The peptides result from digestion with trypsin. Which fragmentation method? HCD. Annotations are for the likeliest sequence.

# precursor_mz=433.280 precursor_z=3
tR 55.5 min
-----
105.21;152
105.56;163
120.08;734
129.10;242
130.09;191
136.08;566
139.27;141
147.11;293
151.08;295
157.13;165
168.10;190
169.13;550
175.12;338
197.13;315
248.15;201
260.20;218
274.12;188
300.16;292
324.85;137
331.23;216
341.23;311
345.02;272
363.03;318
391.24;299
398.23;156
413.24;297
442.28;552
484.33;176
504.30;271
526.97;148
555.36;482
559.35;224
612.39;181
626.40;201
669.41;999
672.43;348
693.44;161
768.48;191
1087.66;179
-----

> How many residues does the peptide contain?
It has 12 residues.

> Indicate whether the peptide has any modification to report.
Nope.

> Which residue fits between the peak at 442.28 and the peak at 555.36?
The residue mass of leucine or isoleucine (L/I) is 113.08, which matches the gap of 113.08.

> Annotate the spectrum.
y1 +K: 147.11
y2 +L: 260.20
y3 +A: 331.23
y5 +DI: 559.35
y6 +L: 672.43
b3 +RIA: 341.23
b4 +T: 442.28
b5 +I: 555.36
b6 +A: 626.40
y1-H2O: 129.10
y1-NH3: 130.09
int. ALD: 300.16
int. IALD: 413.24

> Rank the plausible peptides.
RIATIALDIALK, near certain, 99%